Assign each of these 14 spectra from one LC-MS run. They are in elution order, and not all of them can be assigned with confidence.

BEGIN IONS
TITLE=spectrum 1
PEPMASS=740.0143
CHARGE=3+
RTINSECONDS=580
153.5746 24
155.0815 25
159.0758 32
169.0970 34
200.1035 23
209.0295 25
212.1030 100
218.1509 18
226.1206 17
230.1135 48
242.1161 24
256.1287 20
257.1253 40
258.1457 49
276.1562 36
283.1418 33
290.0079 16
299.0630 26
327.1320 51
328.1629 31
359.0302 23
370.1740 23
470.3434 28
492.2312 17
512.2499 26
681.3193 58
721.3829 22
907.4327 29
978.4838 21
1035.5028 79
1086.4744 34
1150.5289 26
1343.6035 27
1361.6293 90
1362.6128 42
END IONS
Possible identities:
* AASATGAQGAAPGGN[Deamidated]GAGETKTDEK, probability 90%
Modifications: deamidation on N15; Source protein: Chaperone protein DnaK (dnaK, A0A0K2GDF1); Protein positions: 601-625; Species: Nitrospira moscoviensis; Order taken from the database: A1-S3, A4-A11, P12-G14, G18-E19, T20-K21, T22-D23, E24-K25
Ions assigned: b(3)-H2O+ (212.1030), y(14)+ (1361.6293), y(10)+ (1035.5028), y(14)++ (681.3193), internal PGGN[Deamidated] (327.1320), y(2)-H2O+ (258.1457), b(3)+ (230.1135), internal GAQ (257.1253), y(2)+ (276.1562), internal AP (169.0970), b(4)-H2O+ (283.1418), internal AS (159.0758), internal AQGA (328.1629), y(8)+ (907.4327), y(14)-H2O+ (1343.6035), b(7)-H2O+ (512.2499), y(11)+ (1150.5289), internal PG (155.0815), internal AQ (200.1035), y(6)+ (721.3829), y(9)+ (978.4838), y(4)+ (492.2312), internal APG (226.1206)

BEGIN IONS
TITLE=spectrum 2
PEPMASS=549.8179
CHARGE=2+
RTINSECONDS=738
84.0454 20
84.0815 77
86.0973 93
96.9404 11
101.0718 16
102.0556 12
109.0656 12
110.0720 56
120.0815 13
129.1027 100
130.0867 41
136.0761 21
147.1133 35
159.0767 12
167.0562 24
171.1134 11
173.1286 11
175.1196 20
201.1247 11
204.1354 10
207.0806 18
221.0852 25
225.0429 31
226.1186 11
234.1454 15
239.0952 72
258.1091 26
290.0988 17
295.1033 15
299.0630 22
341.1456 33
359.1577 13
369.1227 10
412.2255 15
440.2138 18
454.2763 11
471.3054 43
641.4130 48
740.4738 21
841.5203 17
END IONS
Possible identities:
* [Formyl]-TGATVAVPAKR, probability 35%
Ions assigned: immonium K-NH3 (84.0815), y(6)+ (641.4130), y(4)+ (471.3054), b(4)-H2O+ (341.1456), b(3)+ (258.1091), y(7)+ (740.4738), y(1)+ (175.1196), b(5)-H2O+ (440.2138), y(8)+ (841.5203), b(4)+ (359.1577), a(1)+ (102.0556), a(2)+ (159.0767), y(4)-NH3+ (454.2763)

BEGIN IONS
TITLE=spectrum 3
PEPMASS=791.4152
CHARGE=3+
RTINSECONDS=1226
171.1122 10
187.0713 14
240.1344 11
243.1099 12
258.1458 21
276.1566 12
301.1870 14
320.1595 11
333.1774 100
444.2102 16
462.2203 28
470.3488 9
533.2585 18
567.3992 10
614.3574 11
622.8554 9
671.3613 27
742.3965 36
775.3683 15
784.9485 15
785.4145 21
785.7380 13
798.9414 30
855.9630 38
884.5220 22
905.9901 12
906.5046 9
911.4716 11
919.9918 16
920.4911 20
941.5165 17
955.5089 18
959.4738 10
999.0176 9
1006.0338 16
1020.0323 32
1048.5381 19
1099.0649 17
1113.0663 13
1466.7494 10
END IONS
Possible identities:
* RALILTSEGERDAAINQAEGEK as its M+1 isotope, probability 99%
Modifications: none; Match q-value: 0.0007; Source protein: Stomatin-like protein 2 (Stoml, A0A0K2GK56); Protein positions: 186-207; Species: Nitrospira moscoviensis; Order taken from the database: R1-L5, T6-E8, G9-D12
Ions assigned: y(3)+ (333.1774), b(16)++ (855.9630), b(14)++ (742.3965), b(19)++ (1020.0323), b(15)++ (798.9414), y(4)+ (462.2203), b(12)++ (671.3613), b(8)+ (884.5220), y(2)-H2O+ (258.1458), b(17)++ isotope (920.4911), b(20)++ (1048.5381), y(5)+ (533.2585), b(18)++ (955.5089), y(21)-H2O++ (1099.0649), y(4)-H2O+ (444.2102), b(17)++ (919.9918), internal EG (187.0713), b(21)++ (1113.0663), y(2)+ (276.1566), internal NQ (243.1099), b(17)-NH3++ (911.4716), b(5)+ (567.3992), y(9)+ (959.4738)

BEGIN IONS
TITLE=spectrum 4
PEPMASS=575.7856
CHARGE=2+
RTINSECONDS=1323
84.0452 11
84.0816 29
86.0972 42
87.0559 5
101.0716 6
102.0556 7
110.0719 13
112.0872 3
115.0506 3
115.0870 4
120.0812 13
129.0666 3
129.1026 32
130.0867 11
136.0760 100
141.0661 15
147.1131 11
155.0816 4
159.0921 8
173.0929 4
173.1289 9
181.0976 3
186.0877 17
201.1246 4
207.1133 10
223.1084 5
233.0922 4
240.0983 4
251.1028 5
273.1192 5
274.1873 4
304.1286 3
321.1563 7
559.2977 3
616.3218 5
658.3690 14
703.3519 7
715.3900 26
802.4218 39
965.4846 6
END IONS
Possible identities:
* GGAYSGPTWRV, probability 99%
Modifications: none; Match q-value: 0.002; Source protein: Putative Nitrite oxidoreductase, membrane subunit (NITMOv2_3624, A0A0K2GGE5); Protein positions: 256-266; Species: Nitrospira moscoviensis; Order taken from the database: P7-W9, R10-V11
Ions assigned: immonium Y (136.0760), y(7)+ (802.4218), y(6)+ (715.3900), b(3)+ (186.0877), y(5)+ (658.3690), immonium W (159.0921), internal GA-CO (101.0716), y(8)+ (965.4846), internal YS-CO (223.1084), a(2)+ (87.0559), internal YS (251.1028), y(2)+ (274.1873), internal YS-H2O (233.0922), internal GP (155.0816), internal GA (129.0666), immonium R-NH3 (112.0872), b(2)+ (115.0506)

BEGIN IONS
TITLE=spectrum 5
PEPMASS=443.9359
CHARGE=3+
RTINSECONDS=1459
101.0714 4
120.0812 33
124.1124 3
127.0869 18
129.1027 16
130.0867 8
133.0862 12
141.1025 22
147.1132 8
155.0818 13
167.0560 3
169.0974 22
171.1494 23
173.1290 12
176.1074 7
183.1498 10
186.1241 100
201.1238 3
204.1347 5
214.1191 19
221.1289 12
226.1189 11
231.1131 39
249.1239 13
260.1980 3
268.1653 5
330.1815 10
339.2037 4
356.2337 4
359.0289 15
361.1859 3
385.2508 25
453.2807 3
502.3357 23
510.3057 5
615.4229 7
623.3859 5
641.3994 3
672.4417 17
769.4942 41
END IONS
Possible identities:
* NVFTVPGIGK[Carbamidomethyl]LK, probability 75%
Ions assigned: a(2)+ (186.1241), y(7)+ (769.4942), internal FT-H2O (231.1131), immonium F (120.0812), y(7)++ (385.2508), y(4)+ (502.3357), b(2)+ (214.1191), internal PG-CO (127.0869), y(6)+ (672.4417), y(1)-H2O+ (129.1027), internal FT (249.1239), internal PG (155.0818), internal TV-CO (173.1290), internal FT-CO (221.1289), y(1)+ (147.1132), y(1)-NH3+ (130.0867), y(5)+ (615.4229), internal PGIGK[Carbamidomethyl] (510.3057), internal PGI (268.1653), internal PGIGK[Carbamidomethyl]L (623.3859), b(3)+ (361.1859), y(2)+ (260.1980), internal TV (201.1238)

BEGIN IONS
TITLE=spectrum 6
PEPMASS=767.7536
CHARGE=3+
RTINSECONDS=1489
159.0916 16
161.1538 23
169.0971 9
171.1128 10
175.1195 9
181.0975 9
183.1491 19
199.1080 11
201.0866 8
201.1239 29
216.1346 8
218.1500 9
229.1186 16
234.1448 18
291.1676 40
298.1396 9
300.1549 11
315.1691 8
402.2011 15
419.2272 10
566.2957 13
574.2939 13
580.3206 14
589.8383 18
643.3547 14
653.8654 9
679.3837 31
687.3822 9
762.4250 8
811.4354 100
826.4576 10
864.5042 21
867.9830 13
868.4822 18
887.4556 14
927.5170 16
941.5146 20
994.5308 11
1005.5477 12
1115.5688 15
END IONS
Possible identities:
* AGRIERVVPAEQVTDIFQGSK as its M+1 isotope, probability 90%
Modifications: none; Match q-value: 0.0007; Source protein: Lipoprotein (NITMOv2_2289, A0A0K2GCM1); Protein positions: 71-91; Species: Nitrospira moscoviensis; Order taken from the database: A1-E11, V13-D15, S20-K21
Ions assigned: b(15)++ (811.4354), y(3)+ (291.1676), y(6)+ (679.3837), internal VT (201.1239), b(8)-NH3+ (864.5042), b(17)++ (941.5146), b(16)++ isotope (868.4822), b(11)++ (589.8383), y(2)+ (234.1448), internal DI (229.1186), y(4)-NH3+ (402.2011), b(16)++ (867.9830), y(5)+ (566.2957), b(18)++ (1005.5477), y(9)+ (994.5308), y(4)+ (419.2272), b(12)++ (653.8654), internal PAE (298.1396), internal PA (169.0971), y(2)-H2O+ (216.1346), internal AE (201.0866)

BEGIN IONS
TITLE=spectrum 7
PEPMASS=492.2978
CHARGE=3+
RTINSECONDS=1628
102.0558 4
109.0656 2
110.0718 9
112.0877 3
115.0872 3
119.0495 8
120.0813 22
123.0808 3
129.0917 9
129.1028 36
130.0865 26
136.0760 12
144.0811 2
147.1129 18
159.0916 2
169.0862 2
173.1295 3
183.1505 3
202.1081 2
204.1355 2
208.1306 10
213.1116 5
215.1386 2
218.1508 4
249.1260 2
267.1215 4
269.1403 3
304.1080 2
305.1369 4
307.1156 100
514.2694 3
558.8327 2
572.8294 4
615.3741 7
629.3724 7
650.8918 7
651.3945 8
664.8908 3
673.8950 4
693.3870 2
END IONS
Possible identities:
* [Formyl]-VTERVLVRYLAK, probability 35%
Ions assigned: y(1)-H2O+ (129.1028), y(1)-NH3+ (130.0865), y(1)+ (147.1129), immonium Y (136.0760), y(10)-NH3++ (615.3741), b(10)++ (629.3724), y(2)+ (218.1508), immonium E (102.0558), b(9)++ (572.8294), b(4)+ (514.2694), b(11)++ (664.8908), immonium R-NH3 (112.0877)

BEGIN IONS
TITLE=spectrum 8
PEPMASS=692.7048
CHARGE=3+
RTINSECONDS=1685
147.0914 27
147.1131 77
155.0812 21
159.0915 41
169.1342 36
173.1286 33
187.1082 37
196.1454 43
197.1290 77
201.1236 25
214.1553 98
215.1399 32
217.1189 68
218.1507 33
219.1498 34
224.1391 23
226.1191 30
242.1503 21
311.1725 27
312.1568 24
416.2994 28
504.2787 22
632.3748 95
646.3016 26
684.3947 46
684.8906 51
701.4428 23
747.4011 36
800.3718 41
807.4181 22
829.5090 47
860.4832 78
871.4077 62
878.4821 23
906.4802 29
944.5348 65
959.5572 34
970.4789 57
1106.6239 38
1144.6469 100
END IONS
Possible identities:
* [Formyl]-NM[Oxidation]RSLPGAVFVLDTRVEK, probability 80%
Ions assigned: y(5)+ (632.3748), y(7)+ (860.4832), y(1)+ (147.1131), b(8)+ (871.4077), b(9)+ (970.4789), b(7)+ (800.3718), y(9)+ (1106.6239), y(6)+ (747.4011), y(8)+ (959.5572), internal PGA (226.1191), b(9)-CH4SO+ (906.4802), b(5)+ (646.3016), b(8)-CH4SO+ (807.4181)

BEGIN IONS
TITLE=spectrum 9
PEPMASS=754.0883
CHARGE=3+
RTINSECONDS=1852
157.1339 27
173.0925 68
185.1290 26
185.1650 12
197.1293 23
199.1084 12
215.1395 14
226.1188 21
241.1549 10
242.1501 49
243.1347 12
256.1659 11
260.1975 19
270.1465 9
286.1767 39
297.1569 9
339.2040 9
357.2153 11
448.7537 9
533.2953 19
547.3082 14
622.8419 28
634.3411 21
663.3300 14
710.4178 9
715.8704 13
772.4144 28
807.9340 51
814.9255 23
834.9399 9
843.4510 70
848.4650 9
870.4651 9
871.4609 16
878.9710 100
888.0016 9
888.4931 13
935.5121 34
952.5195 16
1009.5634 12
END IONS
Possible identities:
* AAVIEGAQRLLASETISGTELK as its M+3 isotope, probability 85%
Modifications: none; Source protein: ATP-dependent zinc metalloprotease FtsH (ftsH, A0A0K2GHB2); Protein positions: 574-595; Species: Nitrospira moscoviensis; Order taken from the database: A1-V3, I4-R9, L10-E14, T15-I16, G18-E20, L21-K22
Ions assigned: y(17)-NH3++ (878.9710), b(3)+ (242.1501), y(6)+ (634.3411), y(2)+ (260.1975), y(5)+ (547.3082), y(8)+ (848.4650), b(9)++ (448.7537)

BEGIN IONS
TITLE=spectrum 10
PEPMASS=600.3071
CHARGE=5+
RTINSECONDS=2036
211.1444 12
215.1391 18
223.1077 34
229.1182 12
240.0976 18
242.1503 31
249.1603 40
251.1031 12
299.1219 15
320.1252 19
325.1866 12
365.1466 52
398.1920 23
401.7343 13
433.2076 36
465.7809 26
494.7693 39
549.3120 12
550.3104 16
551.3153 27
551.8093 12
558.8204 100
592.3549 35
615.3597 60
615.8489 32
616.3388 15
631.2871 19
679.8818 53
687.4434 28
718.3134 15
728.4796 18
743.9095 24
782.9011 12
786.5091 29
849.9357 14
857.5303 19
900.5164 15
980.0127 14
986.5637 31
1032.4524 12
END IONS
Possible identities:
* SNYISYATHASWQQEIWAAIERSRK as its M+2 isotope, probability 90%
Modifications: none; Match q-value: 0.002; Source protein: Pyruvate:ferredoxin oxidoreductase alpha subunit (porA, A0A0K2G8Q9); Protein positions: 246-270; Species: Nitrospira moscoviensis; Order taken from the database: S1-Y3, I4-H9, A10-Q13, A18-K25
Ions assigned: y(9)++ (558.8204), y(10)++ (615.3597), y(11)++ (679.8818), b(3)+ (365.1466), y(8)++ (465.7809), y(12)++ (743.9095), y(9)-NH3++ (550.3104), y(16)++ (980.0127)

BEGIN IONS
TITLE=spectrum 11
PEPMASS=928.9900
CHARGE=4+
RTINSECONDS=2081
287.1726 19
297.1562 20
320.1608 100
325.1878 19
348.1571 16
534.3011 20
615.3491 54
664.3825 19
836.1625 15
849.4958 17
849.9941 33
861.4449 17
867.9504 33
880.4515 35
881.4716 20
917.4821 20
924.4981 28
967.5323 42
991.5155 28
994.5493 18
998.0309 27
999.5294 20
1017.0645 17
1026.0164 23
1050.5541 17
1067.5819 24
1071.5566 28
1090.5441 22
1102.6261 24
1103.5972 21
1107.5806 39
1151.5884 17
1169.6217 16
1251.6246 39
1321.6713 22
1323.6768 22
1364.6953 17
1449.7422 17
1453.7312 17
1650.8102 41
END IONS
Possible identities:
* TFAIGVTGKIIQGAAYAGSVGVSGGQDVNLTDNFGKAK as its M+1 isotope, probability 50%
* TFAIGVTGKIIQ[Deamidated]GAAYAGSVGVSGGQDVNLTDNFGKAK, probability 5%
The 1 Da shift has two readings: isotope or deamidation.
Ions assigned, assuming the first: b(3)+ (320.1608), y(16)+ (1650.8102), y(10)+ (1107.5806), y(8)+ (880.4515), y(10)-NH3+ (1090.5441), y(12)+ (1321.6713), b(24)++ (1103.5972), y(6)+ (664.3825), internal TGK (287.1726), y(13)+ (1449.7422)

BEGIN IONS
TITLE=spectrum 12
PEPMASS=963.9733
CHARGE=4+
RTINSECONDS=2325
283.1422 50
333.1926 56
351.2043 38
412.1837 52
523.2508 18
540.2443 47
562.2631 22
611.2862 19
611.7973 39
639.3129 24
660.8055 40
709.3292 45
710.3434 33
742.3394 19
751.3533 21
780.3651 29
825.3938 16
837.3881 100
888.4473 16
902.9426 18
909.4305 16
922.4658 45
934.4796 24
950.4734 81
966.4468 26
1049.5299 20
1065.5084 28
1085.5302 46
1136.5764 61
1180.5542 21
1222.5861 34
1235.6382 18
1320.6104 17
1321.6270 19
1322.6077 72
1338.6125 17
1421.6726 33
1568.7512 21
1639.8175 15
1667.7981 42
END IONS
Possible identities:
* LGAHPM[Oxidation]QSAGVDGTYFAVWAPNAEQVSVIGAFNDWK as its M+3 isotope, probability 75%
* LGAHPM[Oxidation]QSAGVDGTYFAVWAPN[Deamidated]AEQVSVIGAFNDWK as its M+2 isotope, probability 10%
The 1 Da shift has two readings: isotope or deamidation.
Source protein: 1,4-alpha-glucan branching enzyme GlgB (glgB, A0A0K2GH17); Protein positions: 37-72; Species: Nitrospira moscoviensis
Ions assigned, assuming the first: y(7)+ (837.3881), y(8)+ (950.4734), y(10)+ (1136.5764), y(2)+ (333.1926), internal TYF (412.1837), internal APN (283.1422), internal PNAEQ (540.2443), y(5)+ (709.3292), b(14)-H2O++ (660.8055), y(6)+ (780.3651), b(11)+ (1065.5084), b(10)+ (966.4468), internal PNAEQV (639.3129), y(4)+ (562.2631), b(12)+ (1180.5542), b(7)+ (751.3533), y(9)+ (1049.5299), b(15)-H2O++ (742.3394), y(11)+ (1235.6382), b(14)-H2O+ (1320.6104), b(14)+ (1338.6125), b(9)+ (909.4305)

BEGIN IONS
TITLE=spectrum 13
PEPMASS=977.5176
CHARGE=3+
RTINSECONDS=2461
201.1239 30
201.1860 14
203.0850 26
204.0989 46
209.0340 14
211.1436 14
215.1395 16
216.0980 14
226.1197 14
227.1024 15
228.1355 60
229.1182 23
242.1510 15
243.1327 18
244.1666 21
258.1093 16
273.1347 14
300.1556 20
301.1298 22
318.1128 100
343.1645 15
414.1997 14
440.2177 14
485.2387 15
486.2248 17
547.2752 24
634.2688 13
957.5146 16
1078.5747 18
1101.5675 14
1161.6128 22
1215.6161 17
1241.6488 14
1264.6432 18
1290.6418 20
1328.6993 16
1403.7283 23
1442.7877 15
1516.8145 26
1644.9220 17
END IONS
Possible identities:
* MADLNAADLEGAIKIIEGTARSMGVVVQG as its M+1 isotope, probability 90%
Modifications: none; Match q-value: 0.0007; Source protein: Large ribosomal subunit protein uL11 (rplK, A0A0K2G9T3); Protein positions: 113-141; Species: Nitrospira moscoviensis; Order taken from the database: M1-A2, L4-I13, G18-V25, Q28-G29
Ions assigned: b(3)+ (318.1128), y(2)+ (204.0989), b(2)+ (203.0850), y(15)+ (1516.8145), y(14)+ (1403.7283), y(12)+ (1161.6128), internal ADL (300.1556), y(13)+ (1290.6418), b(25)++ (1264.6432), y(16)+ (1644.9220), internal AAD (258.1093), internal GAI (242.1510), internal ADLN (414.1997), y(25)-NH3++ (1241.6488)

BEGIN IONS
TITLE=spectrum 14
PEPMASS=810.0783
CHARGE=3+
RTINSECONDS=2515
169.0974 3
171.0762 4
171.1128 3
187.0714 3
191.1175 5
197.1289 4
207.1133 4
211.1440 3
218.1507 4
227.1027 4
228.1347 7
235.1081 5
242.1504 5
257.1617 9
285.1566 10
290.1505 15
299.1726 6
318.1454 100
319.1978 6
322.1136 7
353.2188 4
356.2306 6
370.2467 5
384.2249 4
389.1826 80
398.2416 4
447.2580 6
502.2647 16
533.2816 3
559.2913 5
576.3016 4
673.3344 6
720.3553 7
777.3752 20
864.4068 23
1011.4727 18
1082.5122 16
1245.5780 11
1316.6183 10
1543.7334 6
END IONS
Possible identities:
* [Formyl]-AAFAIGGGIVGGLAYAFSGGSEQTAK, probability 90%
Modifications: formylation on the N-terminus; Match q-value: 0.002; Source protein: Uncharacterized protein (NITMOv2_0186, A0A0K2G6M7); Protein positions: 64-89; Species: Nitrospira moscoviensis; Order taken from the database: A1-A2, I9-V10, G11-L13, G20-S21, A25-K26
Ions assigned: b(3)+ (318.1454), b(4)+ (389.1826), y(9)+ (864.4068), y(8)+ (777.3752), y(10)+ (1011.4727), b(5)+ (502.2647), y(11)+ (1082.5122), a(3)+ (290.1505), y(12)+ (1245.5780), internal IGGG (285.1566), y(13)+ (1316.6183), internal IGG (228.1347), y(7)+ (720.3553), y(4)+ (447.2580), y(16)+ (1543.7334), b(8)+ (673.3344), internal AIGG (299.1726), y(3)+ (319.1978), b(6)+ (559.2913), internal AY (235.1081), internal AIG (242.1504), y(5)+ (576.3016), internal AY-CO (207.1133), y(2)+ (218.1507), b(2)+ (171.0762), internal IG (171.1128)

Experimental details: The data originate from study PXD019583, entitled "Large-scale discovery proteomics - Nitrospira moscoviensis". The analysed material came from Nitrospira moscoviensis. Sample details: strain: M-1; genome: NZ_CP011801.1; material: cells; medium: NOB mineral salts medium with nitrite; setting: membrane bioreactor, steady state; extract: membrane protein fraction (DDM solubilised). Protein cleavage by trypsin. The mass spectrometer was Q Exactive.